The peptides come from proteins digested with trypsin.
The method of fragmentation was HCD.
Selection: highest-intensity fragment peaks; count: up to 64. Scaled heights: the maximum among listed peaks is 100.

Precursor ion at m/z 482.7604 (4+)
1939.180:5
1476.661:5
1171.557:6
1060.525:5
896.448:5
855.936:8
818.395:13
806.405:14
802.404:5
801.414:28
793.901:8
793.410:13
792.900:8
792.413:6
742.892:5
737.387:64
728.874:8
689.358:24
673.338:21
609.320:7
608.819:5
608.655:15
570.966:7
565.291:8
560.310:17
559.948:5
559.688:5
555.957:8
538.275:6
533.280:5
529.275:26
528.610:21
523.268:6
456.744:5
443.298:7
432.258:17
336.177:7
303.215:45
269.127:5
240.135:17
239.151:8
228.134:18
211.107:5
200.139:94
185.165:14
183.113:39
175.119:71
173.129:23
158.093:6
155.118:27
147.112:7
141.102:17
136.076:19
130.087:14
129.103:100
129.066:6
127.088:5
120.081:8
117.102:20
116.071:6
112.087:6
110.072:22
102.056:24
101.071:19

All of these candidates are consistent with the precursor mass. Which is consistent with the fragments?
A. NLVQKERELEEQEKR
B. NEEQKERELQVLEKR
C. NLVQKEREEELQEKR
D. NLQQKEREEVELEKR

The answer is A, NLVQKERELEEQEKR.

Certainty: 99%
Fragment assignments: 101.071 is imm. Q, 102.056 is imm. E, 112.087 is imm. R-17, 158.093 is y1-17, 175.119 is y1, 200.139 is a2, 211.107 is b2-17, 228.134 is b2, 303.215 is y2, 336.177 is y5-18(2+), 432.258 is y3, 560.310 is y4, 608.819 is y9(2+), 609.320 is y9(2+) M+1, 673.338 is y10(2+), 689.358 is y5, 728.874 is y11-17(2+), 737.387 is y11(2+), 792.413 is y12-18(2+), 792.900 is y12-17(2+), 801.414 is y12(2+), 818.395 is y6, 1060.525 is y8